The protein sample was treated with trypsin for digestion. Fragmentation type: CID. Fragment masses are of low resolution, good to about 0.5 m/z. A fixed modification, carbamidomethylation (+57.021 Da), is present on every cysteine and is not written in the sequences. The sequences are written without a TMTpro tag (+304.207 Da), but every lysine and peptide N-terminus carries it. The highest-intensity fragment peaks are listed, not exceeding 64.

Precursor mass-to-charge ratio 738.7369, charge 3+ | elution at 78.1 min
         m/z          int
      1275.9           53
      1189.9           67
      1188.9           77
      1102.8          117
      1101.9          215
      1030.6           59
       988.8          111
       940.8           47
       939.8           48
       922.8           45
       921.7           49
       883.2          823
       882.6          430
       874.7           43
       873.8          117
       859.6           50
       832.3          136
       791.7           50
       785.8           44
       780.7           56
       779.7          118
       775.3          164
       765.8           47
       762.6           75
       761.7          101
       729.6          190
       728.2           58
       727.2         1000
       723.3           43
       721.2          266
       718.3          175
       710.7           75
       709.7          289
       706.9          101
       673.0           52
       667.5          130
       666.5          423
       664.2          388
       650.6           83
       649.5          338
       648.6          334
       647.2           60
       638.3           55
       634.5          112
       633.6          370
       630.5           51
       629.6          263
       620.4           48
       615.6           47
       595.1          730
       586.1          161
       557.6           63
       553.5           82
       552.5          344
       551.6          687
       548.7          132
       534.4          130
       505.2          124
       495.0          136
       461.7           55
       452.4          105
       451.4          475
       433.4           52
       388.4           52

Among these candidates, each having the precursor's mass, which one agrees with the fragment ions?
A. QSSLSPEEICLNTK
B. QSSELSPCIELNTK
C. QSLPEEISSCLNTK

Select C (QSLPEEISSCLNTK). b and y ions matched in the spectrum: 7 for A, 5 for B and 14 for C.

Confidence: 0.99
Interpreted peaks: 451.4 = y(1), 452.4 = y(1) 13C, 495.0 = b(6)++, 534.4 = y(2)-H2O, 551.6 = b(7)++, 552.5 = y(2), 553.5 = y(2) 13C, 557.6 = y(7)++, 586.1 = b(8)-H2O++, 595.1 = b(8)++, 629.6 = b(9)-H2O++, 633.6 = b(3), 634.5 = b(3) 13C, 648.6 = y(3)-H2O, 649.5 = y(3)-NH3, 650.6 = y(3)-NH3 13C, 666.5 = y(3), 667.5 = y(3) 13C, 709.7 = b(10)-H2O++, 718.3 = b(10)++, 761.7 = y(4)-H2O, 775.3 = b(11)++, 779.7 = y(4), 780.7 = y(4) 13C, 791.7 = y(11)++, 832.3 = b(12)++, 859.6 = b(5), 873.8 = b(13)-H2O++, 882.6 = b(13)++, 939.8 = y(5), 988.8 = b(6), 1188.9 = b(8), 1189.9 = b(8) 13C, 1275.9 = b(9)